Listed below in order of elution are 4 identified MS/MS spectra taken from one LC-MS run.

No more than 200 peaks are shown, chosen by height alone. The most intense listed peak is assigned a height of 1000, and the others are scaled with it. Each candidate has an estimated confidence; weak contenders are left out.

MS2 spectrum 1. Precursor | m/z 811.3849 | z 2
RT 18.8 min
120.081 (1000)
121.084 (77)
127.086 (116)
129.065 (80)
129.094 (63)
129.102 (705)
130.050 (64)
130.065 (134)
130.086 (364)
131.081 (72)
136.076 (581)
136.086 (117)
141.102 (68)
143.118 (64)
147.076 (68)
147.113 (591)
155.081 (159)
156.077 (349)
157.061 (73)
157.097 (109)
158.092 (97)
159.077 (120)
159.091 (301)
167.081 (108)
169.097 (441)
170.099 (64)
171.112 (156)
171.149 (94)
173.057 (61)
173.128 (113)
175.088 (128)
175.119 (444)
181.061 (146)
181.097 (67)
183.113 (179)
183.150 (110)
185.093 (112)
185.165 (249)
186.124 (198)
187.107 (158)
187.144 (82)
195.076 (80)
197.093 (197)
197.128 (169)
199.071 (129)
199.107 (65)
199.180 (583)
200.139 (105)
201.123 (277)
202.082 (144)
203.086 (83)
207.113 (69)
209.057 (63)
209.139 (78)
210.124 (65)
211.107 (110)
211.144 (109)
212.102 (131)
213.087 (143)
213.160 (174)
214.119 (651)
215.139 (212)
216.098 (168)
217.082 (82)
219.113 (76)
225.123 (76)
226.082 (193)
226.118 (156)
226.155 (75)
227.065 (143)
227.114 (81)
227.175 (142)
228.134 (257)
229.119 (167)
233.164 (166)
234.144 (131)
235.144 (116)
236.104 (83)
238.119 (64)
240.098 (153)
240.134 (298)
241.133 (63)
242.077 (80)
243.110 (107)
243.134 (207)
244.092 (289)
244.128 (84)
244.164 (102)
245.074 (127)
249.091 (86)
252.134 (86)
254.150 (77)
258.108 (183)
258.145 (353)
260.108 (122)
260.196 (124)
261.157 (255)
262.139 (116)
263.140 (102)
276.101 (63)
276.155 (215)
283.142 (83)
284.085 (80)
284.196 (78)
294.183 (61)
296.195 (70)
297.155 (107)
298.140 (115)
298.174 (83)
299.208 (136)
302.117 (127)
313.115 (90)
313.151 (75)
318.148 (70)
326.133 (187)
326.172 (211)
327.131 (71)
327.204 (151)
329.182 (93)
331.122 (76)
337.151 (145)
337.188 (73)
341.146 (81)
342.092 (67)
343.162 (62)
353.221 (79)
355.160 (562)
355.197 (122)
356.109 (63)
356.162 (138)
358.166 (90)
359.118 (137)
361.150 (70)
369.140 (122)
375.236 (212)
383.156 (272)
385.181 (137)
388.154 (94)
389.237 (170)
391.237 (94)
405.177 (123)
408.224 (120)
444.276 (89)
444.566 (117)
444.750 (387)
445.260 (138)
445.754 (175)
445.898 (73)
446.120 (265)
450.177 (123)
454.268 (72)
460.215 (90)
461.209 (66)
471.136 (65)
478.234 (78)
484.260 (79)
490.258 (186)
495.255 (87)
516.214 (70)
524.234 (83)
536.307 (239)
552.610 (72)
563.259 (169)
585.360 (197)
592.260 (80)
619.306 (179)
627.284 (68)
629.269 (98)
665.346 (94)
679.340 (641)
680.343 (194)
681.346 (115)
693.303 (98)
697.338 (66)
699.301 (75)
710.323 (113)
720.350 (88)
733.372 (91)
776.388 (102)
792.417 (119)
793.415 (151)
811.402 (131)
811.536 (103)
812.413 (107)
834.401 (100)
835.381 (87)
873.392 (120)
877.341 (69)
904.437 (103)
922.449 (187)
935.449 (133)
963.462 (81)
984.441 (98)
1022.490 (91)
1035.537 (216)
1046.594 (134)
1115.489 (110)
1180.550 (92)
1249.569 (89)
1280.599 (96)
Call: VNEDELEQEFLEK (prob. 0.99)
PTMs: none
Matched intensity: 21%
Order not shown by the fragments: V1-N2, D4-E5
What each peak is:
- 120.081: imm. F
- 121.084: imm. F 13C
- 129.102: y1-H2O
- 130.086: y1-NH3
- 147.113: y1
- 186.124: a2
- 197.093: b2-NH3
- 214.119: b2
- 258.145: y2-H2O
- 276.155: y2
- 326.133: b3-NH3
- 343.162: b3
- 359.118: NED internal
- 389.237: y3
- 405.177: QEF internal
- 536.307: y4
- 665.346: y5
- 776.388: y6-NH3
- 793.415: y6
- 904.437: y7-H2O
- 922.449: y7
- 1035.537: y8

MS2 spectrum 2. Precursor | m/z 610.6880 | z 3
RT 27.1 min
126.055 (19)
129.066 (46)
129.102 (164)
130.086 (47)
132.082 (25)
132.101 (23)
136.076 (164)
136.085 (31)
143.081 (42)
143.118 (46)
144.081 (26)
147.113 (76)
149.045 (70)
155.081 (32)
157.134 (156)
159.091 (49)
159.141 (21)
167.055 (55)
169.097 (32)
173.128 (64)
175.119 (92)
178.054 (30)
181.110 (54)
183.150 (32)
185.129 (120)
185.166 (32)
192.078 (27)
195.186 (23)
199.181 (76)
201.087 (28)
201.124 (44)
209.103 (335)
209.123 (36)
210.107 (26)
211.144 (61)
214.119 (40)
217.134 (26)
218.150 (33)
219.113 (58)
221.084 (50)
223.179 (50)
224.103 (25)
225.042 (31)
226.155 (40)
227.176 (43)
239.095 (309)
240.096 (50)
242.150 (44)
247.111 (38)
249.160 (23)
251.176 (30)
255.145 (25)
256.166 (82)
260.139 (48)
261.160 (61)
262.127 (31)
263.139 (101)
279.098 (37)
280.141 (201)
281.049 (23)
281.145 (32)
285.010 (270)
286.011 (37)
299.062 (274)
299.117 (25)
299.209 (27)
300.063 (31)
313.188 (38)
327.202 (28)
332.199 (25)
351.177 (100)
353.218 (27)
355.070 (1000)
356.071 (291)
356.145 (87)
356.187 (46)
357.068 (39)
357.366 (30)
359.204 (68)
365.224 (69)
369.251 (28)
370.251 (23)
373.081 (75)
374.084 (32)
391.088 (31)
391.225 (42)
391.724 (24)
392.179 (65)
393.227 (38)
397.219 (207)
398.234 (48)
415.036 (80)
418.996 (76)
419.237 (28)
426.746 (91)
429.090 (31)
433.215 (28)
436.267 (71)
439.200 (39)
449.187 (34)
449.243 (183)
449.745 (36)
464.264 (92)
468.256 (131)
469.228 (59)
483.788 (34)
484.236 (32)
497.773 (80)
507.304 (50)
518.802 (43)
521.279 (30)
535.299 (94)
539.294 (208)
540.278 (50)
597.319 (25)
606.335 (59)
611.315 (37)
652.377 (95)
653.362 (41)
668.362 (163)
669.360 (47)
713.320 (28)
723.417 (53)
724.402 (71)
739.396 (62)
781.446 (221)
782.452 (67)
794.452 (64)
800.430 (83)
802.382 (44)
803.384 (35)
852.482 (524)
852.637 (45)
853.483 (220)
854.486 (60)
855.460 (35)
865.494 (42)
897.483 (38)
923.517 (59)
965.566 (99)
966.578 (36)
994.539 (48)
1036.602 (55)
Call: KPEELALAIAAAIAAHAGL (prob. 0.99)
PTMs: none
Matched intensity: 31%
Order not shown by the fragments: K1-P2, H16-G18
What each peak is:
- 132.101: y1
- 169.097: b3-H2O^2
- 214.119: AAA internal
- 226.155: b2
- 242.150: y3-H2O
- 256.166: ALA internal
- 280.141: AAH internal
- 281.145: AAH internal 13C
- 327.202: a3
- 351.177: AAHA internal
- 356.145: PEE internal
- 369.251: LALA internal
- 391.225: b7^2
- 391.724: b7^2 13C
- 393.227: IAAH internal
- 397.219: y4
- 426.746: b8^2
- 468.256: y5
- 469.228: PEEL internal
- 484.236: b4
- 518.802: b10^2
- 539.294: y6
- 597.319: b5
- 652.377: y7
- 668.362: b6
- 669.360: b6 13C
- 723.417: y8
- 781.446: b7
- 782.452: b7 13C
- 794.452: y9
- 852.482: b8
- 853.483: b8 13C
- 854.486: b8 13C2
- 865.494: y10
- 965.566: b9
- 966.578: b9 13C
- 1036.602: b10

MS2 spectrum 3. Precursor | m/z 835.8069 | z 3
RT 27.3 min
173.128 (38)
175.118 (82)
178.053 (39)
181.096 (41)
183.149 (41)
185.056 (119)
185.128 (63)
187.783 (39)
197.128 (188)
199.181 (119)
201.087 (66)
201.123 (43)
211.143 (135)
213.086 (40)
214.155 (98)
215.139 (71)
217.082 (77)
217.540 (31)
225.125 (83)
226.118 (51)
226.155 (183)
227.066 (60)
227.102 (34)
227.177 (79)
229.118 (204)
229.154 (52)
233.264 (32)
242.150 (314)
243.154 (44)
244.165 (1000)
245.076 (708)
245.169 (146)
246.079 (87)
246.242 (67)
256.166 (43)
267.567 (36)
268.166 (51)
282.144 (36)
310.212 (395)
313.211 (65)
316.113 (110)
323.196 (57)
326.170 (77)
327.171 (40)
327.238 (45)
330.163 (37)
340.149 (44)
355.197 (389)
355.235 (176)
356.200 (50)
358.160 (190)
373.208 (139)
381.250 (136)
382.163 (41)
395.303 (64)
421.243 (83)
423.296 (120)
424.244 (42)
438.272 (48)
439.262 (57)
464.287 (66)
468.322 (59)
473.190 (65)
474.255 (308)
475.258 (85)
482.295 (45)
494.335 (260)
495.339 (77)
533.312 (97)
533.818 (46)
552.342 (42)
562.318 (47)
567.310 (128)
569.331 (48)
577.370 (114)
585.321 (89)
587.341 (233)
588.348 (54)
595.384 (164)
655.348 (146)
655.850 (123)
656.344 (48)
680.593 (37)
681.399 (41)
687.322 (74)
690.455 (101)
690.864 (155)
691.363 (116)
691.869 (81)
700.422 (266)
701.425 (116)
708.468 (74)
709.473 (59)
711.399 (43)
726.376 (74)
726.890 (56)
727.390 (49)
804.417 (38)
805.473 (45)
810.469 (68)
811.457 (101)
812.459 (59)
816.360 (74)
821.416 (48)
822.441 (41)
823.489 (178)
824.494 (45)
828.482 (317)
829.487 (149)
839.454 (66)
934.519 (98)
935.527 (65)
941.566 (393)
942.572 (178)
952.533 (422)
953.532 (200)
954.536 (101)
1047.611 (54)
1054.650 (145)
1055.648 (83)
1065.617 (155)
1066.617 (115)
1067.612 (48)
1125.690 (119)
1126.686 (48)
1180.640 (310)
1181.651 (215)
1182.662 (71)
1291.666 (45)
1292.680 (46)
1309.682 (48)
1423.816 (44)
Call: LPVLATLDELDEAALIQILTEPK (prob. 0.90); PLVLATLDELDEAALIQILTEPK (prob. 0.05)
PTMs: none
Matched intensity: 78%
Order not shown by the fragments: L1-P2, P22-K23
What each peak is, assuming the first:
- 183.149: a2
- 185.128: LA internal
- 197.128: PV internal
- 199.181: LI-CO internal
- 201.087: EA internal
- 211.143: b2
- 214.155: IQ-CO internal
- 215.139: TL internal
- 217.082: DE-CO internal
- 226.155: y2-H2O
- 227.066: DE-H2O internal
- 227.102: EP internal
- 227.177: LI internal
- 229.118: y4-NH3^2
- 242.150: IQ internal
- 243.154: IQ internal 13C
- 244.165: y2
- 245.076: DE internal
- 245.169: y2 13C
- 246.079: DE internal 13C
- 256.166: AAL internal
- 310.212: b3
- 316.113: DEA internal
- 330.163: TLD internal
- 340.149: LDE-H2O internal
- 355.197: y3-H2O
- 355.235: LIQ internal
- 356.200: y3-H2O 13C
- 358.160: LDE internal
- 373.208: y3
- 381.250: PVLA internal
- 395.303: a4
- 423.296: b4
- 473.190: DELD internal
- 474.255: y4
- 475.258: y4 13C
- 482.295: PVLAT internal
- 494.335: b5
- 495.339: b5 13C
- 569.331: y5-H2O
- 577.370: b6-H2O
- 587.341: y5
- 588.348: y5 13C
- 595.384: b6
- 690.455: b7-H2O
- 700.422: y6
- 701.425: y6 13C
- 708.468: b7
- 709.473: b7 13C
- 805.473: b8-H2O
- 810.469: y7-H2O
- 811.457: y7-NH3
- 812.459: y7-NH3 13C
- 823.489: b8
- 824.494: b8 13C
- 828.482: y7
- 829.487: y7 13C
- 934.519: b9-H2O
- 935.527: b9-H2O 13C
- 941.566: y8
- 942.572: y8 13C
- 952.533: b9
- 953.532: b9 13C
- 954.536: b9 13C2
- 1047.611: b10-H2O
- 1054.650: y9
- 1055.648: y9 13C
- 1065.617: b10
- 1066.617: b10 13C
- 1067.612: b10 13C2
- 1125.690: y10
- 1126.686: y10 13C
- 1180.640: b11
- 1181.651: b11 13C
- 1182.662: b11 13C2
- 1291.666: b12-H2O
- 1292.680: b12-H2O 13C
- 1309.682: b12

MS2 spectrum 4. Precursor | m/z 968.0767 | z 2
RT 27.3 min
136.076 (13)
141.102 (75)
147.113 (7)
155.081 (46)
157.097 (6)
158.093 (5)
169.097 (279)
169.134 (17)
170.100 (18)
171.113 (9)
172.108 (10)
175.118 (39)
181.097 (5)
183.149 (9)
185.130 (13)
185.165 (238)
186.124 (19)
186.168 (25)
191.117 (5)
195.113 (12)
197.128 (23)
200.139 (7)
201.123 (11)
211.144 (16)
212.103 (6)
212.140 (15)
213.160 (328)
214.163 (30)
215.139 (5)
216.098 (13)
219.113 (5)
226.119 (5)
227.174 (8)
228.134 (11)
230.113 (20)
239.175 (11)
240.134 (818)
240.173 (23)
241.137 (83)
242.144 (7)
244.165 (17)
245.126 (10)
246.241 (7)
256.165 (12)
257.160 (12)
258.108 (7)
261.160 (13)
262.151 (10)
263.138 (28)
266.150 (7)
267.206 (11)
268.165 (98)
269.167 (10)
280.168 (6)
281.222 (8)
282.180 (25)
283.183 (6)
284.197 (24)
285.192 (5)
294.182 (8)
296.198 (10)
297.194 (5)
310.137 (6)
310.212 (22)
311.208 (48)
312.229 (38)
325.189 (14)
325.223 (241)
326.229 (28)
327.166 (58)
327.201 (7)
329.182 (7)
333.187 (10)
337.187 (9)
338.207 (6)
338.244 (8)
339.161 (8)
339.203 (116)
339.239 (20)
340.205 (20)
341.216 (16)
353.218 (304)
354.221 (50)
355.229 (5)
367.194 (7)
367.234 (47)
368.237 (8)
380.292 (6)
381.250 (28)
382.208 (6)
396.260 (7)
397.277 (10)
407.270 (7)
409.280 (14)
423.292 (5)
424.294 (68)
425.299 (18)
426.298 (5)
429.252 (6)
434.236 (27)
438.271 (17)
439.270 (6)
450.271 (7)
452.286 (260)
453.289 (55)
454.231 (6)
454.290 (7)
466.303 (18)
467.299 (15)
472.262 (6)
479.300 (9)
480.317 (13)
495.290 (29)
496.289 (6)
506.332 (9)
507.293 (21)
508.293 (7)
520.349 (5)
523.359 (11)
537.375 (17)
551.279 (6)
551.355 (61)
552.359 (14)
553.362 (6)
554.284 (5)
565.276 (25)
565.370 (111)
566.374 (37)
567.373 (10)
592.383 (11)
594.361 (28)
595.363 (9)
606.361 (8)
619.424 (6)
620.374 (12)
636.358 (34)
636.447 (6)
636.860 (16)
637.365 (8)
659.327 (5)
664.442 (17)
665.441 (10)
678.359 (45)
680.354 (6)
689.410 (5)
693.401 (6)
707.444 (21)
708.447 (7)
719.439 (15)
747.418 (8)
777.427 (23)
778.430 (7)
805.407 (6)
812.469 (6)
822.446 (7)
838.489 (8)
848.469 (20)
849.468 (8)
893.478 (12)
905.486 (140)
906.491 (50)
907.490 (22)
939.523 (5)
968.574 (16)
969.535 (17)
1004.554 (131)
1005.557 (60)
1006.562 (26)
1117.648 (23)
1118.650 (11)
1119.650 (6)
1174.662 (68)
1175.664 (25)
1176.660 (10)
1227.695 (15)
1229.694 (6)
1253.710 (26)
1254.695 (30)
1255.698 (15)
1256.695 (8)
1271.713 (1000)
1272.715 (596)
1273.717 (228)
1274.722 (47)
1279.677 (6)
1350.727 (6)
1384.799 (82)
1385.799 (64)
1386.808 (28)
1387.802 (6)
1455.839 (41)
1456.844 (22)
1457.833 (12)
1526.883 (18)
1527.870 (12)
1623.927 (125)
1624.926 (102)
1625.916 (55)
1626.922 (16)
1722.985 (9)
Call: VIVPAALPGIVGAVLMTASR (prob. 0.99)
PTMs: none
Matched intensity: 78%
Order not shown by the fragments: V1-I2
What each peak is:
- 141.102: PA-CO internal
- 155.081: PG internal
- 157.097: VG internal
- 158.093: y1-NH3
- 169.097: PA internal
- 169.134: VP-CO internal
- 170.100: PA internal 13C
- 171.113: GI internal
- 175.118: y1
- 183.149: LP-CO internal
- 185.130: AL internal
- 185.165: a2
- 186.168: a2 13C
- 197.128: VP internal
- 211.144: LP internal
- 213.160: b2
- 214.163: b2 13C
- 228.134: VGA internal
- 240.134: PAA internal
- 241.137: PAA internal 13C
- 245.126: y2-NH3
- 256.165: AAL internal
- 262.151: y2
- 268.165: VPA internal
- 269.167: VPA internal 13C
- 282.180: ALP internal
- 283.183: ALP internal 13C
- 284.197: AVL internal
- 310.212: IVP internal
- 312.229: b3
- 327.201: GIVG internal
- 333.187: y3
- 339.203: VPAA internal
- 340.205: VPAA internal 13C
- 341.216: IVGA internal
- 353.218: PAAL internal
- 354.221: PAAL internal 13C
- 367.234: PGIV internal
- 368.237: PGIV internal 13C
- 381.250: IVPA internal
- 409.280: b4
- 434.236: y4
- 450.271: PAALP internal
- 480.317: b5
- 495.290: PGIVGA internal
- 496.289: PGIVGA internal 13C
- 507.293: PAALPG internal
- 508.293: PAALPG internal 13C
- 523.359: a6
- 551.355: b6
- 552.359: b6 13C
- 553.362: b6 13C2
- 565.276: y5
- 636.358: y13^2
- 636.447: a7
- 636.860: y13^2 13C
- 637.365: y13^2 13C2
- 664.442: b7
- 665.441: b7 13C
- 678.359: y6
- 777.427: y7
- 778.430: y7 13C
- 812.469: y17^2
- 848.469: y8
- 849.468: y8 13C
- 905.486: y9
- 906.491: y9 13C
- 907.490: y9 13C2
- 1004.554: y10
- 1005.557: y10 13C
- 1006.562: y10 13C2
- 1117.648: y11
- 1118.650: y11 13C
- 1119.650: y11 13C2
- 1174.662: y12
- 1175.664: y12 13C
- 1176.660: y12 13C2
- 1253.710: y13-H2O
- 1254.695: y13-NH3
- 1255.698: y13-NH3 13C
- 1256.695: y13-NH3 13C2
- 1271.713: y13
- 1272.715: y13 13C
- 1273.717: y13 13C2
- 1274.722: y13 13C3
- 1384.799: y14
- 1385.799: y14 13C
- 1386.808: y14 13C2
- 1387.802: y14 13C3
- 1455.839: y15
- 1456.844: y15 13C
- 1526.883: y16
- 1623.927: y17
- 1624.926: y17 13C
- 1625.916: y17 13C2
- 1626.922: y17 13C3
- 1722.985: y18

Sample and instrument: Proteins were subjected to digestion with trypsin. Tandem mass spectra were obtained on Q Exactive by means of HCD fragmentation.